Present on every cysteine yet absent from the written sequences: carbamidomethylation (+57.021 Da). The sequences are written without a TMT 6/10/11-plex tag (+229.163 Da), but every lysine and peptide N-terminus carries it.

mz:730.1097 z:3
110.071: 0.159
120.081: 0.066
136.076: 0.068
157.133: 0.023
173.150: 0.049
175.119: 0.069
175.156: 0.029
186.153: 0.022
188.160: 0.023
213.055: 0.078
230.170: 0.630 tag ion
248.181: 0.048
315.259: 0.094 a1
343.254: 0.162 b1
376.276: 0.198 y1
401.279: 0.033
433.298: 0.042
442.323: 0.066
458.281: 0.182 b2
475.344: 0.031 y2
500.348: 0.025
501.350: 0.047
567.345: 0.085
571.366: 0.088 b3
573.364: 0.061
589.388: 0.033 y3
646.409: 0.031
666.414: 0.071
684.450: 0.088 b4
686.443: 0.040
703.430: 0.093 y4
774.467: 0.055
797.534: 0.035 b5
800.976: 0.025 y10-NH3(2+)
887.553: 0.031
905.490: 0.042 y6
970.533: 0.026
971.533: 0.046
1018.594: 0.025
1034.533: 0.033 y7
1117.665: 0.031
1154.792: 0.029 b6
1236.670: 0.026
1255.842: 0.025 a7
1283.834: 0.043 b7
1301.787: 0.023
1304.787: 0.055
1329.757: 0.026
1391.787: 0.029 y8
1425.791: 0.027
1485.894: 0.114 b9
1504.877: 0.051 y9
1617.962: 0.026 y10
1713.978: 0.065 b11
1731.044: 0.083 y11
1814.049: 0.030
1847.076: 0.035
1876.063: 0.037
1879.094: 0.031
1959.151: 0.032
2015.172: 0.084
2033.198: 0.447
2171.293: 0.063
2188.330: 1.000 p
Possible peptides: {"IDLIIKESDNNVK": "99%"}
PTMs: only the fixed ones
Intensity explained: 59%
Measured neutral mass: 2187.307 Da
Specificity: one end was not made by the enzyme
Residues the ladder does not order: S8-D9

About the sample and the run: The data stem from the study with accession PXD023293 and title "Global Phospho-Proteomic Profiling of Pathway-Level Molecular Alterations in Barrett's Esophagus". The sample material stems from Homo sapiens. The sample: material: esophageal biopsy; multiplexed: Barrett's esophagus, paired adjacent normal and non-Barrett's control biopsies. Digest: trypsin. Note that the instrument was Q Exactive HF-X. Multiply charged fragments may be listed at their singly charged m/z, since the data were charge-deconvoluted.